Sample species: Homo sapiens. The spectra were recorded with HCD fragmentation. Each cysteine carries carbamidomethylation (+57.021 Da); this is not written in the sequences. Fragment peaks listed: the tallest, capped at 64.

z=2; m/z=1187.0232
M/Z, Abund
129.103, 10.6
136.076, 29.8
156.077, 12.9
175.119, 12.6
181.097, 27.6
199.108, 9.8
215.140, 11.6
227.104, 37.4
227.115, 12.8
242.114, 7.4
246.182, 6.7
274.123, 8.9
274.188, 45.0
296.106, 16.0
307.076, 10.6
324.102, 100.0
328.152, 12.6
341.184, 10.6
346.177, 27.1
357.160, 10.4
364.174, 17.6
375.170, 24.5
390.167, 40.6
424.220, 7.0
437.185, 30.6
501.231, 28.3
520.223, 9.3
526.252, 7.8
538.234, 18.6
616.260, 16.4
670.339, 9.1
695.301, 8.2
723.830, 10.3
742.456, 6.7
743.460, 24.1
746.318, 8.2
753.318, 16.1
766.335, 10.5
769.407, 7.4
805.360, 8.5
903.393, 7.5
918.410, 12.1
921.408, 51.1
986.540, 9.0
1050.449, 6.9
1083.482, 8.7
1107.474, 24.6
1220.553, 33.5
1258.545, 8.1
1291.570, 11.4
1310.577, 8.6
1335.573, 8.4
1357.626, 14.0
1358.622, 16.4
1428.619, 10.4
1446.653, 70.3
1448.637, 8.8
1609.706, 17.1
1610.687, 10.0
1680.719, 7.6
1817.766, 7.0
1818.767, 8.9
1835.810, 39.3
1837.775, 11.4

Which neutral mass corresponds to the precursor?
In daltons, 2372.032, from (m/z − 1.00728) × 2.

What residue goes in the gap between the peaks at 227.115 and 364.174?
The step is 137.059; histidine (H) has residue mass 137.059 and matches it.

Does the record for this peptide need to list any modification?
Yes, specifically deamidation on N16.

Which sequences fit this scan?
YCLTPEYPELGEPAHN[Deamidated]HHAH
Estimated confidence: 99%

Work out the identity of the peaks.
156.077,y1
227.115,y2
364.174,y3
501.231,y4
616.260,y5
753.318,y6
921.408,y8
1050.449,y9
1107.474,y10
1220.553,y11
1446.653,y13
723.830,y13++
1609.706,y14
805.360,y14++
1835.810,y16
918.410,y16++
324.102,b2
437.185,b3
538.234,b4
520.223,b4-H2O
746.318,b6-H2O
296.106,a2
181.097,int TP-H2O
199.108,int TP
215.140,int LT
227.104,int PE
274.123,int CL
328.152,int TPE
357.160,int CLT-H2O
375.170,int CLT
390.167,int PEY
526.252,int PELGE
695.301,int PAHN[Deamidated]HH
136.076,Imm-Y

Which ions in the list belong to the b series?
b2, b3 and b4.

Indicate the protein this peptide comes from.
Calponin-1 (CNN1, P51911), residues 272 to 291.

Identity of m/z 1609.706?
The peak at m/z 1609.706 is assigned to y14, which represents the last 14 residues (YPELGEPAHNHHAH), charge 1+.

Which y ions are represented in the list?
y1, y2, y3, y4, y5, y6, y8, y9, y10, y11, y13, y14 and y16.